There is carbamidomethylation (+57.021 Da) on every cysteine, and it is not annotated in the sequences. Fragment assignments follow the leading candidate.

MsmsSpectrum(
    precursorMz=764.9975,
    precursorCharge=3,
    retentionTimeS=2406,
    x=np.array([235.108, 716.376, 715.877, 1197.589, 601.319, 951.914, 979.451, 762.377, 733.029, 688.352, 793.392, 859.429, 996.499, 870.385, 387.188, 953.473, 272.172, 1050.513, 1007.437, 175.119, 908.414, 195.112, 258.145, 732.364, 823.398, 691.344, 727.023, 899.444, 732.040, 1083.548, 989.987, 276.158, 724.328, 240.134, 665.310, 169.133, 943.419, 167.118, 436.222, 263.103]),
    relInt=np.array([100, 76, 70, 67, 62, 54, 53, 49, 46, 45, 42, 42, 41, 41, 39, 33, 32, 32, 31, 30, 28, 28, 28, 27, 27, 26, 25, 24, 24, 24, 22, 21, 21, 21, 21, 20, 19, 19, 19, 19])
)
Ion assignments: {"175.119": "y1 +R", "793.392": "y6", "908.414": "y7 +D", "979.451": "y8 +A", "870.385": "y14++", "951.914": "y15++ +Y", "263.103": "b2 +DF", "1007.437": "y16-NH3++", "235.108": "a2", "387.188": "int. KEE"}
Putative peptide: DFQYNEEEMKADKEEMTR
Confidence in the match: 90%
Lower-ranked matches: none
PTMs: none
Formula: C95H145N25O37S2
Intensity explained: 30%
Protein's organism: Mus musculus
Stretches of unproven order: D1-F2, N5-K10, K13-T17

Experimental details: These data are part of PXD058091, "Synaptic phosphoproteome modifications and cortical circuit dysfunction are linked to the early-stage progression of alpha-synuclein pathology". The sample originates from Mus musculus. Enzymatic digestion was performed using trypsin. Acquisition: HCD on Orbitrap Fusion Lumos.